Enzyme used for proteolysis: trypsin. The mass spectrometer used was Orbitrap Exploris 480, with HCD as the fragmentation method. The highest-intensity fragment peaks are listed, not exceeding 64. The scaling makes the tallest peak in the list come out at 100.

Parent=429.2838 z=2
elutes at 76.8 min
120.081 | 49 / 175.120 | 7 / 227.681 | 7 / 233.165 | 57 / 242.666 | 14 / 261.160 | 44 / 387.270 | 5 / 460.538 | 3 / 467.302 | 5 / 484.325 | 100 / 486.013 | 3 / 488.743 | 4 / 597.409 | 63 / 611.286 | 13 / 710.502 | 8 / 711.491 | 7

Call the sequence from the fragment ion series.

The uncharged mass of the precursor at m/z 429.2838 (2+) is 856.553 Da.

Series: y; read from: C-terminus; start: water plus a proton (19.018):
y1 175.120: +156.102 = R
y3 387.270: +212.150 = a gap that may be L/I + V (this step gives no order)
y4 484.325: +97.055 = P
y5 597.409: +113.084 = L/I
y6 710.502: +113.093 = L/I
Between the last y ion and the whole peptide (MH+): 147.06 = F

So far the sequence reads FLLP(212.150 Da)R, with masses in place of the unread parts. Mass does not tell L from I, so L stands for either.

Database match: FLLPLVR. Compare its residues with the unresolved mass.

LV weighs 212.152, for the gap of 212.150.
Calculated mass 856.553 Da; observed 856.553 Da.

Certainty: 99%
Fragment matches:
  120.081 imm F
  175.120 y1
  233.165 a2
  242.666 y4^2+
  261.160 b2
  387.270 y3
  467.302 y4-NH3
  484.325 y4
  597.409 y5
  710.502 y6